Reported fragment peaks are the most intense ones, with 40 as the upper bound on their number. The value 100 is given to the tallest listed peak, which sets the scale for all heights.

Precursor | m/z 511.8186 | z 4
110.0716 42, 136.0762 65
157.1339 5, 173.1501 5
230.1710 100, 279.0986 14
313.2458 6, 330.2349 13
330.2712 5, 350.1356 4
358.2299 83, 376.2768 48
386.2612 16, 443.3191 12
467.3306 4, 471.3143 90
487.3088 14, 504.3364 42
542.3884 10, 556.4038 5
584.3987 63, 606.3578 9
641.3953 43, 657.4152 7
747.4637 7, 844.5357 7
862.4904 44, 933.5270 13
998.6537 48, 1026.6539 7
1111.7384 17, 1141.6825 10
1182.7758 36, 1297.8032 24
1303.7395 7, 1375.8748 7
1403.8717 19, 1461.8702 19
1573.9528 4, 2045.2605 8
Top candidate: [TMT6plex]-QLLYDAIK[TMT6plex]HQK[TMT6plex] (0.99)
Mods: a TMT 6/10/11-plex tag on the N-terminus, a TMT 6/10/11-plex tag on K8 and a TMT 6/10/11-plex tag on K11 | Explained intensity: 89% | Bonds covered: 10 of 10 | From protein: UDP-glucose:glycoprotein glucosyltransferase 1 (UGGT1, Q9NYU2) | Species: Homo sapiens | Precursor neutral mass: 2043.245 Da | Stretches of unproven order: none
Peak labels: 376.2768 = y1 +K[TMT6plex] | 504.3364 = y2 +Q | 641.3953 = y3 +H | 998.6537 = y4 +K[TMT6plex] | 1111.7384 = y5 +I | 1182.7758 = y6 +A | 1297.8032 = y7 +D | 1573.9528 = y9 +LY | 358.2299 = b1 +[TMT6plex]-Q | 471.3143 = b2 +L | 584.3987 = b3 +L | 747.4637 = b4 +Y | 862.4904 = b5 +D | 933.5270 = b6 +A | 1403.8717 = b8 +IK[TMT6plex] | 487.3088 = y2-NH3 | 330.2349 = a1 | 443.3191 = a2 | 556.4038 = a3 | 1375.8748 = a8 | 279.0986 = internal-YD | 350.1356 = internal-YDA | 542.3884 = internal-AIK[TMT6plex] | 657.4152 = internal-DAIK[TMT6plex] | 110.0716 = imm(H) | 136.0762 = imm(Y) | 230.1710 = intact tag

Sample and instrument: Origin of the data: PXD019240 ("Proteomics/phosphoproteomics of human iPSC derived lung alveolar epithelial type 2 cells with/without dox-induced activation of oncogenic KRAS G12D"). The analysed material came from Homo sapiens. Conditions of this sample: strain: iPSC line with NKX2-1 GFP and SFTPC tdTomato reporters; material: iPSC-derived alveolar epithelial type 2 cells; genotype: doxycycline-inducible KRAS G12D in AAVS1; extract: whole proteome; tmt mix: doxycycline vs vehicle. Proteins were cut into peptides with trypsin. Acquisition instrument: Q Exactive HF-X. Fragments with a clear isotope pattern were recalculated as singly charged ions.